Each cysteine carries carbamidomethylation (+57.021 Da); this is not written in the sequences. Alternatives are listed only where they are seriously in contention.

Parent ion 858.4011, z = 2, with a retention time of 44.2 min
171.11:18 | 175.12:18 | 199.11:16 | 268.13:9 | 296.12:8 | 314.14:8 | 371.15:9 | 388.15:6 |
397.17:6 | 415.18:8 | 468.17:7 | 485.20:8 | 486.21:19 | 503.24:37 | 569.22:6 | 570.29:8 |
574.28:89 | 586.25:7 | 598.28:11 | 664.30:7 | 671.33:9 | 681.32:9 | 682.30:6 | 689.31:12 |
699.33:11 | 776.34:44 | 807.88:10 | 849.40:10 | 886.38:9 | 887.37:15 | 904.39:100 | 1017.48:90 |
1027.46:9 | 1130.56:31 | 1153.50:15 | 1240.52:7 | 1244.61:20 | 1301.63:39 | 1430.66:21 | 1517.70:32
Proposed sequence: TPSEGNLIQSDAPCAR (0.99)
Theoretical neutral mass: 1714.7944 Da
Error: -4.0 ppm
Backbone bonds with an ion: 13 of 15
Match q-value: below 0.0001
Protein match: Uncharacterized protein (TGME49_259880, S8F1A2)
Species: Toxoplasma gondii
Precursor neutral mass: 1714.788 Da
Peak annotations: 175.12 is y1, 503.24 is y4, 574.28 is y5, 689.31 is y6, 776.34 is y7, 904.39 is y8, 1017.48 is y9, 1130.56 is y10, 1244.61 is y11, 1301.63 is y12, 1430.66 is y13, 1517.70 is y14, 807.88 is y15++, 199.11 is b2, 415.18 is b4, 586.25 is b6, 699.33 is b7, 486.21 is y4-NH3, 886.38 is y8-H2O, 887.37 is y8-NH3, 268.13 is b3-H2O, 397.17 is b4-H2O, 569.22 is b6-NH3, 681.32 is b7-H2O, 682.30 is b7-NH3, 171.11 is a2, 671.33 is a7, 849.40 is precursor-H2O++, 296.12 is internal PSE-H2O, 314.14 is internal PSE, 371.15 is internal PSEG, 388.15 is internal SEGN, 485.20 is internal PSEGN, 598.28 is internal PSEGNL

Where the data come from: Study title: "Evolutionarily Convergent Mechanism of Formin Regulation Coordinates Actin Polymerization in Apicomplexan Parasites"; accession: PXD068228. Organism: Toxoplasma gondii ME49. Sample conditions: strain: ME49; extract: in-gel tryptic digest. The protease used was trypsin. Recorded on Orbitrap Eclipse.